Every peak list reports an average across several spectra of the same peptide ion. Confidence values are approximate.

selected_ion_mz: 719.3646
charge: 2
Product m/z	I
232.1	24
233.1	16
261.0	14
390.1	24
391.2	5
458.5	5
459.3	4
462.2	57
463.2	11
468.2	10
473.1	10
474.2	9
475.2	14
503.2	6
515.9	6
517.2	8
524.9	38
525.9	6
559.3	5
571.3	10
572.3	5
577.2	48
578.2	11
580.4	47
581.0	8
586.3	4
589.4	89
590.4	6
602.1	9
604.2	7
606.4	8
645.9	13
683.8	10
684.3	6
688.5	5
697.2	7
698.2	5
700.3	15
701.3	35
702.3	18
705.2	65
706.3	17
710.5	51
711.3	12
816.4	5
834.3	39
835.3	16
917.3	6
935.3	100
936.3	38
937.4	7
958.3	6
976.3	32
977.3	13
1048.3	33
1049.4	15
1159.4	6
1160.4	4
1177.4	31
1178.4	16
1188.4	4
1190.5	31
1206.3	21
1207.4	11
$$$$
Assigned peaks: 232.1 [y2 +GR]; 462.2 [y4 +TE]; 577.2 [y5 +D]; 705.2 [y6 +K]; 834.3 [y7 +E]; 935.3 [y8 +T]; 468.2 [y8^2]; 1048.3 [y9 +I]; 524.9 [y9^2]; 1177.4 [y10 +E]; 589.4 [y10^2]; 645.9 [y11^2 +I]; 261.0 [b2 +FI]; 390.1 [b3 +E]; 503.2 [b4 +I]; 604.2 [b5 +T]; 976.3 [b8 +EKD]; 1206.3 [b10 +TE]; 816.4 [y7-18]; 917.3 [y8-18]; 1159.4 [y10-18]; 586.3 [b5-18]; 958.3 [b8-18]; 1188.4 [b10-18]; 475.2 [a4]; 710.5 [precursor-18^2]; 391.2 [b3 iso1]; 463.2 [y4 iso1]; 578.2 [y5 iso1]; 706.3 [y6 iso1]; 835.3 [y7 iso1]; 936.3 [y8 iso1]; 977.3 [b8 iso1]; 1049.4 [y9 iso1]; 1178.4 [y10 iso1]; 1207.4 [b10 iso1]
Candidates:
1. FIEITEKDTEGR - 99%
Calculated monoisotopic mass: 1436.7147 Da
Matched intensity: 74%
Cleavages seen: 9 of 11

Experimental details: Organism of origin: Escherichia coli. Fragment ions were generated by CID. Fragment m/z values are accurate only to about 0.5.